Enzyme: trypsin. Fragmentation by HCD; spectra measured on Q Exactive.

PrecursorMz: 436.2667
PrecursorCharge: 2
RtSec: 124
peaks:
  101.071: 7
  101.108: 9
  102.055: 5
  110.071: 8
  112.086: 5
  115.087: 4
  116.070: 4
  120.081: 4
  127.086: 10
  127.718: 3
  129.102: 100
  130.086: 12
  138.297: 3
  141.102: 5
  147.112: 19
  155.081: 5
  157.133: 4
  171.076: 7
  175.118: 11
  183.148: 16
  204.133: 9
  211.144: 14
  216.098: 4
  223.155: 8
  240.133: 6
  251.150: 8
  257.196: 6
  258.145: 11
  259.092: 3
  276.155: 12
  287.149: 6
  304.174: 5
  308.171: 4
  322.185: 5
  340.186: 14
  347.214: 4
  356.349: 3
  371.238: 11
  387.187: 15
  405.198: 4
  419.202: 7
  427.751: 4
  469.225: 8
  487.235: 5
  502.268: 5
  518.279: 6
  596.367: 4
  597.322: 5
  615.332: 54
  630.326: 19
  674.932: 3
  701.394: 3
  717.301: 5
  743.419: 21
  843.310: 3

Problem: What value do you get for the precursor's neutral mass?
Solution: Using (m/z − 1.00728) × 2, the mass is 870.519 Da.

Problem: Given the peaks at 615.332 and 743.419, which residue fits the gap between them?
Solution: The difference is 128.087, which corresponds to lysine (K), residue mass 128.095.

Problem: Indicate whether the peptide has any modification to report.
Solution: No modification to report.

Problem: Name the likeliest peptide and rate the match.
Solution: {"KKPLEEK": "99%"}

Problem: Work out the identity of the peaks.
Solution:
ion	m/z
a1+	101.11
Imm-E	102.06
y1-H2O+	129.10
y1-NH3+	130.09
y1+	147.11
b2+	257.20
y2-H2O+	258.15
y2+	276.16
y5++	308.17
int(PLE)	340.19
y3-H2O+	387.19
y3+	405.20
p-NH3++	427.75
int(PLEE)	469.23
y4+	518.28
b5+	596.37
y5-H2O+	597.32
y5+	615.33
y6+	743.42

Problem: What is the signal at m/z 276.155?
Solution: m/z 276.155 is assigned as y2+, that is, the last 2 residues (EK), charge 1+.